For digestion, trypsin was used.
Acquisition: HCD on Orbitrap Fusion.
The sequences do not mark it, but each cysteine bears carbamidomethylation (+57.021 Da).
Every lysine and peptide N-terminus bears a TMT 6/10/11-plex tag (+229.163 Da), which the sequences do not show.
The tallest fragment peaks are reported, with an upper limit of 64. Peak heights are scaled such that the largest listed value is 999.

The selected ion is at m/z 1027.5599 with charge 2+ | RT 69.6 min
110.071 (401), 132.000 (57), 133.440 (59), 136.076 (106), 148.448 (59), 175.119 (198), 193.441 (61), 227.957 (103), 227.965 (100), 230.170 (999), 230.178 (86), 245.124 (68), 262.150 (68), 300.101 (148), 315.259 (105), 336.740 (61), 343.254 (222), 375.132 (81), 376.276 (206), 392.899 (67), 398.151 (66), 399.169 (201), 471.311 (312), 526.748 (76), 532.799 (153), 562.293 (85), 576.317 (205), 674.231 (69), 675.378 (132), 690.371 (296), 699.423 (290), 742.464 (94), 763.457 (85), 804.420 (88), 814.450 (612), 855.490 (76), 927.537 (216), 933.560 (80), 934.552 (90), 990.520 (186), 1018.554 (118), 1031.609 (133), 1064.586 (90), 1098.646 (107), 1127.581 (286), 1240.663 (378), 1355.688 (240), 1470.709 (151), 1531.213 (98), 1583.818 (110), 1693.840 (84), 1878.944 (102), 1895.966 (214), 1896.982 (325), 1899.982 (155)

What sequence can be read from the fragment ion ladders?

Taking the precursor at m/z 1027.5599 with its charge of 2+, we get a neutral mass of 2053.105 Da.

Starting from water plus a proton (19.018), the y series reads from the C-terminus:
y1 175.119: +156.101 = R
y2 262.150: +87.031 = S
y? 562.293: +300.143 = an unassigned stretch
y? 675.378: +113.085 = L/I
y? 804.420: +129.042 = E
y? 990.520: +186.100 = possibly S + V (order not shown)
y? 1127.581: +137.061 = H
y? 1240.663: +113.082 = L/I
y? 1355.688: +115.025 = D
y? 1470.709: +115.021 = D
Beyond the last y ion, up to the whole peptide (MH+): 583.40 = an unassigned stretch

Take a proton (1.007) as the start and read the b series from the N-terminus:
b1 343.254: +342.247 = L/I with the terminal +229.16
b2 471.311: +128.057 = Q
b4 699.423: +228.112 = possibly D + L/I, or E + V, or M + P (order not shown)
b5 814.450: +115.027 = D
b6 927.537: +113.087 = L/I
b7 1064.586: +137.049 = H

b 471.311 plus y 1470.709 differs from the neutral mass plus two protons by 113.10 = L/I

These steps get as far as LQLDDLH[186.100 Da]EL[300.143 Da]SR, leaving the gaps open. Leu and Ile weigh the same, so both are written L.

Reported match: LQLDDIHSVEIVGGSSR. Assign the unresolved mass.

- SV: calculated 186.100, observed 186.100
- VGGS: calculated 300.143, observed 300.143
Peptide mass: 2053.101 Da (calculated).

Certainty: very strong
Assignments:
175.119 y1
262.150 y2
562.293 y6
675.378 y7
804.420 y8
990.520 y10
1127.581 y11
1240.663 y12
1355.688 y13
1470.709 y14
343.254 b1
471.311 b2
699.423 b4
814.450 b5
927.537 b6
1064.586 b7
576.317 b8(2+)
690.371 b10(2+)
245.124 y2-NH3
1693.840 y16-H2O
315.259 a1
1018.554 parent-H2O(2+)
110.071 imm. H
230.170 whole tag